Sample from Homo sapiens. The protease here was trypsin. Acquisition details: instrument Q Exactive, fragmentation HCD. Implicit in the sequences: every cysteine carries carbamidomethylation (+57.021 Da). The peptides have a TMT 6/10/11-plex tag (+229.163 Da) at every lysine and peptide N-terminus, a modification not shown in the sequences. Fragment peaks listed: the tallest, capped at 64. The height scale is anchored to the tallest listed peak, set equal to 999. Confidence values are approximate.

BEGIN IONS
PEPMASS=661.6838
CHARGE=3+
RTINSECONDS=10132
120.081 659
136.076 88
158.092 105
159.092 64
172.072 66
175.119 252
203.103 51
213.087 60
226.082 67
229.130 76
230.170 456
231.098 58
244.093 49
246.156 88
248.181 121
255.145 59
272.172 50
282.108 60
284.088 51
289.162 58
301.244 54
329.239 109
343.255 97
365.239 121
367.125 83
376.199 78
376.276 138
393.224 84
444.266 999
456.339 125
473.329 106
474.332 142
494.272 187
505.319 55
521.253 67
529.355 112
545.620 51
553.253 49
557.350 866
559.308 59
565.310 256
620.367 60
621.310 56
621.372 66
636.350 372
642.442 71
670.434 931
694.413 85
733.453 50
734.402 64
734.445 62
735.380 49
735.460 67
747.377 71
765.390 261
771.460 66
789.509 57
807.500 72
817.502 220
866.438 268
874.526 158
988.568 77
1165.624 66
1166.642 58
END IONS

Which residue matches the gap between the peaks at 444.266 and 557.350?
For a gap of 113.084, the match is leucine or isoleucine (L/I), with residue mass 113.084.

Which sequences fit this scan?
VDILFGNETEAATFAR
Conf.: 99%
Runners-up: none

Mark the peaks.
175.119: y1
246.156: y2
393.224: y3
494.272: y4
565.310: y5
636.350: y6
765.390: y7
866.438: y8
329.239: b1
444.266: b2
557.350: b3
670.434: b4
817.502: b5
874.526: b6
988.568: b7
158.092: y1-NH3
229.130: y2-NH3
376.199: y3-NH3
747.377: y7-H2O
301.244: a1
529.355: a3
642.442: a4
789.509: a5
172.072: int GN
203.103: int ET-CO
213.087: int ET-H2O
226.082: int NE-H2O
231.098: int ET
244.093: int NE
120.081: imm(F)
230.170: tag ion